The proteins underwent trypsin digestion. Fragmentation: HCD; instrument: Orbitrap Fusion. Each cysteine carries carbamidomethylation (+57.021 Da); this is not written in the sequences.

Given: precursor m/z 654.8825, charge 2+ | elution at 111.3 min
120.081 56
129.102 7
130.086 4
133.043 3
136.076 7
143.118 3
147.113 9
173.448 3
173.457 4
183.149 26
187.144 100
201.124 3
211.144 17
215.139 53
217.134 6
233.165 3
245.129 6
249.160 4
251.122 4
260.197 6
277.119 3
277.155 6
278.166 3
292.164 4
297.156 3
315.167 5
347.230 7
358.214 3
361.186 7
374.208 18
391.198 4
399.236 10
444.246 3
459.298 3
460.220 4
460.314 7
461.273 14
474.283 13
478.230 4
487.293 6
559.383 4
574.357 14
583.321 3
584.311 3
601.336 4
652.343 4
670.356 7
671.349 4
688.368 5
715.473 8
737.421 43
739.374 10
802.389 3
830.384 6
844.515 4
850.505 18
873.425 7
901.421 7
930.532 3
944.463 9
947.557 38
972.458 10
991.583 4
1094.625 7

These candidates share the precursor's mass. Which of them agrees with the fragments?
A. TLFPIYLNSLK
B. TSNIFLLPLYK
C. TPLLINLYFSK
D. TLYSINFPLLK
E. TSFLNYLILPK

Choice A, TLFPIYLNSLK.

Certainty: 0.99
Fragment matches: 120.08 -> Imm-F | 129.10 -> y1-H2O | 130.09 -> y1-NH3 | 136.08 -> Imm-Y | 147.11 -> y1 | 183.15 -> internal-PI-CO | 187.14 -> a2 | 201.12 -> internal-SL | 211.14 -> internal-PI | 215.14 -> b2 | 217.13 -> internal-FP-CO | 245.13 -> internal-FP | 249.16 -> internal-IY-CO | 260.20 -> y2 | 277.16 -> internal-IY | 297.16 -> internal-LNS-H2O | 315.17 -> internal-LNS | 347.23 -> y3 | 358.21 -> internal-LFP | 374.21 -> internal-PIY | 391.20 -> internal-YLN | 444.25 -> y4-NH3 | 461.27 -> y4 | 474.28 -> y8++ | 478.23 -> internal-YLNS | 487.29 -> internal-PIYL | 574.36 -> y5 | 601.34 -> internal-PIYLN | 688.37 -> internal-PIYLNS | 737.42 -> y6 | 850.51 -> y7 | 930.53 -> y8-NH3 | 947.56 -> y8 | 1094.63 -> y9
Apparently also in the isolation window: RIEPSSCAAFEGVVSLLK (3+), giving 399.24 -> b3 | 460.31 -> y4 | 559.38 -> y5 | 583.32 -> b5 | 670.36 -> b6 | 715.47 -> y7 | 830.38 -> b7 | 844.52 -> y8 | 901.42 -> b8 | 972.46 -> b9 | 991.58 -> y9